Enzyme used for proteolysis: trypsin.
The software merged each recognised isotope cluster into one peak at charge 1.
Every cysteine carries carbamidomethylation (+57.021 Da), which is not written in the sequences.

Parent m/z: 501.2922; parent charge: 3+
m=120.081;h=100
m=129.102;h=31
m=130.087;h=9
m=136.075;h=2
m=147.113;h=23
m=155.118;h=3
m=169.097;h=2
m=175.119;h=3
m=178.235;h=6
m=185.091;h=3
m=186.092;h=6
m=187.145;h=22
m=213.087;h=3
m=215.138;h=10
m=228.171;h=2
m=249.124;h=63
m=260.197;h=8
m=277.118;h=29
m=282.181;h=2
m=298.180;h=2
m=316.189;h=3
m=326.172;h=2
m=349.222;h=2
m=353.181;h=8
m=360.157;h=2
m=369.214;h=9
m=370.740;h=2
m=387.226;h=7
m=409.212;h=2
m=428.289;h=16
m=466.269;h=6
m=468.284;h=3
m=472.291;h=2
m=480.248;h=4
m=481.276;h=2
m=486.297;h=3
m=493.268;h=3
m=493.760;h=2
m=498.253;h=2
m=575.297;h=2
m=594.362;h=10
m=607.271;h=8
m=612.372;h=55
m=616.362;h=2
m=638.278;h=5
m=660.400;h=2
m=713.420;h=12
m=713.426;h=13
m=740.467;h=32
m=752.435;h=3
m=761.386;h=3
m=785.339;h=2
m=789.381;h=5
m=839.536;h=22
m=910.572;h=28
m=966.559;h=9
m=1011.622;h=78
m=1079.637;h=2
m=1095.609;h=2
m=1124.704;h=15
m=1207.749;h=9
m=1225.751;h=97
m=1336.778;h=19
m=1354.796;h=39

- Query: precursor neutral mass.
  The expression (m/z − 1.00728) × 3 evaluates to 1500.855 Da.

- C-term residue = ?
  K (lysine).

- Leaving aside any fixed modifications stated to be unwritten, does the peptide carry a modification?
  No.

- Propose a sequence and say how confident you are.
  FETLTAVKPSPAIK
P(correct): 99%
Lower-ranked matches: none found

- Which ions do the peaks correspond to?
  120.081 [immonium F], 1225.751 [y12], 1011.622 [y10], 249.124 [a2], 612.372 [y6], 1354.796 [y13], 740.467 [y7], 129.102 [y1-18], 277.118 [b2], 910.572 [y9], 147.113 [y1], 839.536 [y8], 187.145 [int(TL-28)], 1336.778 [y13-18], 428.289 [y4], 1124.704 [y11], 594.362 [y6-18], 215.138 [int(TL)], 369.214 [int(SPAI)], 130.087 [y1-17], 1207.749 [y12-18], 353.181 [int(PSPA)], 260.197 [y2], 387.226 [int(TLTA)], 466.269 [int(PSPAI)], 316.189 [int(TLT)], 185.091 [int(PS)], 360.157 [b3-18], 298.180 [y6-17^2], 169.097 [int(PA)], 228.171 [int(VK)], 282.181 [int(PAI)], 370.740 [y7^2]

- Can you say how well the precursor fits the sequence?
  The m/z calculates to 501.2923, so the error is -0.3 ppm.

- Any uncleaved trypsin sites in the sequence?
  No.

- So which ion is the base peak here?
  The annotation at m/z 120.081 is immonium F, which stands for the immonium ion of phenylalanine.